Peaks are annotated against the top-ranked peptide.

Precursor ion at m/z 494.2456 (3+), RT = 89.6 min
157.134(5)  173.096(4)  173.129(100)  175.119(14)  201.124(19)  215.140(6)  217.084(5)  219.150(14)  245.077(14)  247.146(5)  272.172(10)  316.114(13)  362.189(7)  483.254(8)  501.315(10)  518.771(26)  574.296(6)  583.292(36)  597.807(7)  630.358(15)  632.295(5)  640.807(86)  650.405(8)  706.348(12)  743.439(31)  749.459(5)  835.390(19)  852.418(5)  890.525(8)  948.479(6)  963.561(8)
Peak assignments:
  173.129 a2
  175.119 y1
  201.124 b2
  217.084 DE-CO internal
  245.077 DE internal
  316.114 DEA internal
  362.189 y5++
  483.254 y7++
  518.771 y8++
  574.296 y9-H2O++
  583.292 y9++
  632.295 y10-NH3++
  640.807 y10++
  706.348 y5-NH3
  835.390 y6-NH3
  852.418 y6
  948.479 y7-NH3
Rank 1: SLDEAIEFMNRR (0.99)
Precursor mass error: +0.6 ppm
From protein: Aldehyde dehydrogenase family 3 member B1 (Aldh3b1, Q80VQ0)
Position in protein: 347-358
Order taken from the database: S1-L2, F8-R11

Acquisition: Organism of origin: Mus musculus. The digesting enzyme was trypsin. MS2 spectra: HCD, acquired on Orbitrap Exploris 480.